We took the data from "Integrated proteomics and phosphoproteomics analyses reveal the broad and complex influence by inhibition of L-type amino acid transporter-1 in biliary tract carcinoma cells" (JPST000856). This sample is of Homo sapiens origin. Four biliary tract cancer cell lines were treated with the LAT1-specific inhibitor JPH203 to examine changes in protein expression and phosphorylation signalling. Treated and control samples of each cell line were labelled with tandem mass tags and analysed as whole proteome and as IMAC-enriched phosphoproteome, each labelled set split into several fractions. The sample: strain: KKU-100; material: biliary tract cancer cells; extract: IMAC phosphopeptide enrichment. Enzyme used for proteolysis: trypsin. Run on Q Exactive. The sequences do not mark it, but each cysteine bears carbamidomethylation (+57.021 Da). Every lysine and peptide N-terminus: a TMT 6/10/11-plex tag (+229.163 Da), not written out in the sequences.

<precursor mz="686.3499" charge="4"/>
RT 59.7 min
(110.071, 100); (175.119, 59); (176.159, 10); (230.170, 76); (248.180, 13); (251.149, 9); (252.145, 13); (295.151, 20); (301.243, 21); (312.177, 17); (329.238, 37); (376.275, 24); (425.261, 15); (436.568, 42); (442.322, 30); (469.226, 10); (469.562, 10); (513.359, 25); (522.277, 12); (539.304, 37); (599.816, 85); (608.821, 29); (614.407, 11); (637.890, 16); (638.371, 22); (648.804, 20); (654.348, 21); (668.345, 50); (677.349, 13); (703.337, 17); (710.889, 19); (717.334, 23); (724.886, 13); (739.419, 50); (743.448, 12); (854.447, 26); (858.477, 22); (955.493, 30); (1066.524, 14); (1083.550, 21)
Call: VLATEDRS[+79.9663]DHLIQTDTVNLHR
Probability correct: 99%
Bonds covered: 17 of 20 | From protein: Ras-related protein Rab-9A (RAB9A, P51151) | Protein positions: 172-192 | Protein's organism: Homo sapiens | Residues whose order the peaks leave open: R7-D9
Matched peaks:
(110.071, 100) immonium H; (175.119, 59) y1; (176.159, 10) ?; (230.170, 76) intact tag; (248.180, 13) ?; (251.149, 9) internal-HL; (252.145, 13) ?; (295.151, 20) y2-NH3; (301.243, 21) a1; (312.177, 17) y2; (329.238, 37) b1; (376.275, 24) ?; (425.261, 15) y3; (436.568, 42) ?; (442.322, 30) b2; (469.226, 10) ?; (469.562, 10) ?; (513.359, 25) b3; (522.277, 12) y4-NH3; (539.304, 37) y4; (599.816, 85) b9-H3PO4 2+; (608.821, 29) ?; (614.407, 11) b4; (637.890, 16) ?; (638.371, 22) y5; (648.804, 20) b9 2+; (654.348, 21) ?; (668.345, 50) b10-H3PO4 2+; (677.349, 13) ?; (703.337, 17) ?; (710.889, 19) ?; (717.334, 23) b10 2+; (724.886, 13) b11-H3PO4 2+; (739.419, 50) y6; (743.448, 12) b5; (854.447, 26) y7; (858.477, 22) b6; (955.493, 30) y8; (1066.524, 14) y9-NH3; (1083.550, 21) y9